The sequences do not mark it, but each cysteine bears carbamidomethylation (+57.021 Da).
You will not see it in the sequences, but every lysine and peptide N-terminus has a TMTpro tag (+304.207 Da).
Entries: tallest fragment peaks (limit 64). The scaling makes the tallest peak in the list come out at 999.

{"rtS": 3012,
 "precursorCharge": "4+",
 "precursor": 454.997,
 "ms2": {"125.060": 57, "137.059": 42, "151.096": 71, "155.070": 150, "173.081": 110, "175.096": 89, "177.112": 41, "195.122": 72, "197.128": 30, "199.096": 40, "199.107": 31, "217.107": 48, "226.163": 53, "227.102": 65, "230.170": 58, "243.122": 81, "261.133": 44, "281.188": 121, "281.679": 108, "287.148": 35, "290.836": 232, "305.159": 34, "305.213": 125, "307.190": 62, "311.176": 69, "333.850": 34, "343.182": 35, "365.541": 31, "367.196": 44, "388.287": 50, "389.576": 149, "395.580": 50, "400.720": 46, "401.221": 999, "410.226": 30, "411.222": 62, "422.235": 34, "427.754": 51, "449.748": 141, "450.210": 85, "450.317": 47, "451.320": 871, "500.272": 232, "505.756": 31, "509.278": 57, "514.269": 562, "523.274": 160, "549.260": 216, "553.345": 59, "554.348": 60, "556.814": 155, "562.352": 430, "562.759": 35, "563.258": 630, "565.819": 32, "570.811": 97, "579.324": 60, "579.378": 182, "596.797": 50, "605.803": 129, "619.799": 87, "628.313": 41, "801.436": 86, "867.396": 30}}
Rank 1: RCPT(+79.97)PEIQK
Confidence in the match: firm
Competing matches: n/a
Modifications: phosphorylation on T4 | Elemental formula: C63[13C]14H132N17[15N]4O24PS | Intensity explained: 57% | From protein: Ubiquitin carboxyl-terminal hydrolase 8 (USP8, P40818) | Position in protein: 574-582 | Residues the ladder does not order: R1-C2, P3-T4, P5-E6
Explained peaks:
internal-PE-CO	199.107
y(1)++	226.163
internal-PE	227.102
y(2)-NH3++	281.679
tag ion	305.213
b(2)++	311.176
b(4)-H3PO4++	401.221
b(5)-H3PO4++	449.748
b(4)++	450.210
y(1)	451.320
b(6)-H3PO4++	514.269
y(2)-NH3	562.352
b(6)++	563.258
b(7)-H3PO4++	570.811
y(2)	579.378
b(7)++	619.799
b(4)-H3PO4	801.436

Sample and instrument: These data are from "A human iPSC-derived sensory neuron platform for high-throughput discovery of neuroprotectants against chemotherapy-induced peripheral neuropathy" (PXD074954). Species sampled: Homo sapiens. Sample details: run type: fraction series; extract: Fe-NTA phosphopeptide enrichment; fraction: 8. Digest: trypsin. Acquired on Orbitrap Ascend with HCD.